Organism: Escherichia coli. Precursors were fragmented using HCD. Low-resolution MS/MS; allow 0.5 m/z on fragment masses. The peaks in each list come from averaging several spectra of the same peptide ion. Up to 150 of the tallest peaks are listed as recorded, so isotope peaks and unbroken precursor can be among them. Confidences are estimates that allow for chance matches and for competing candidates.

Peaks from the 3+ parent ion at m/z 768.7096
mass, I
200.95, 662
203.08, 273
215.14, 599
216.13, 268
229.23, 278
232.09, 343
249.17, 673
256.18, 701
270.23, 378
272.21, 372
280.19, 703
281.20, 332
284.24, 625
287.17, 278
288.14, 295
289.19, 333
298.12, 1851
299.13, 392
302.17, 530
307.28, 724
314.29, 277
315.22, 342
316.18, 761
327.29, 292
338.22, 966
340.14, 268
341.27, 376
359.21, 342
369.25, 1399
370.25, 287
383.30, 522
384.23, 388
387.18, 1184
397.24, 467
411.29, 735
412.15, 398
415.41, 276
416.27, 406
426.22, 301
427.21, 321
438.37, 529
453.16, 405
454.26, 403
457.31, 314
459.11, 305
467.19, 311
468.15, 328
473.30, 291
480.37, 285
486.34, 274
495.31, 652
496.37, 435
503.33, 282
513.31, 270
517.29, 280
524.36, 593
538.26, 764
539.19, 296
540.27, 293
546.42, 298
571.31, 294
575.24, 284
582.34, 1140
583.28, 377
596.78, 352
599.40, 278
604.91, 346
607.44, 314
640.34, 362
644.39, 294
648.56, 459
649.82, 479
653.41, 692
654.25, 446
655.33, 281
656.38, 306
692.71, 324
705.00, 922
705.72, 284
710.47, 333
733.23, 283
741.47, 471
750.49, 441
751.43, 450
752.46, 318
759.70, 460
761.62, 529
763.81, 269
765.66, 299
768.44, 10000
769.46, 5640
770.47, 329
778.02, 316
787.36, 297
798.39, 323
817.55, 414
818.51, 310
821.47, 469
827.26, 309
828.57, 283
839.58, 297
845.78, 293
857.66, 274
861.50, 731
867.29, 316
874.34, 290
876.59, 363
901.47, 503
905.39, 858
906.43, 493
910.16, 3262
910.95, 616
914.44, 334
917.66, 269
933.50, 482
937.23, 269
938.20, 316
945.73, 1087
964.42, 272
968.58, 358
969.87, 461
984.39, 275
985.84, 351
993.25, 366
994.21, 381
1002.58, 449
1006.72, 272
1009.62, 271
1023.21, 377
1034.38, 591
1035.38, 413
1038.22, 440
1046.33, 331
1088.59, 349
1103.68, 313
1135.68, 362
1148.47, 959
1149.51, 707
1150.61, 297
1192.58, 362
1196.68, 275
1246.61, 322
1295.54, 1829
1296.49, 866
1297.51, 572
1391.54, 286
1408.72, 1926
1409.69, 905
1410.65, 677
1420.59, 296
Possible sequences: {"VN[Deamidated]SIAPSLILFNEHDDAEYR": "almost certain, 99%"}
Modifications: deamidation on N2 | Formula: C102H154N26O35 | Intensity explained: 25% | Bond coverage: 15 of 19 | Protein's organism: Escherichia coli
Fragment assignments: 215.14 -> b2 | 302.17 -> b3 | 338.22 -> y2 | 397.24 -> b4-H2O | 467.19 -> y3 | 486.34 -> b5 | 538.26 -> y4 | 539.19 -> y4 13C | 648.56 -> y10^2+ | 653.41 -> y5 | 705.00 -> y11^2+ | 761.62 -> y12^2+ | 861.50 -> y14^2+ | 905.39 -> y7 | 906.43 -> y7 13C | 910.16 -> y15^2+ | 945.73 -> y16^2+ | 1009.62 -> b10 | 1034.38 -> y8 | 1035.38 -> y8 13C | 1148.47 -> y9 | 1149.51 -> y9 13C | 1295.54 -> y10 | 1296.49 -> y10 13C | 1408.72 -> y11 | 1409.69 -> y11 13C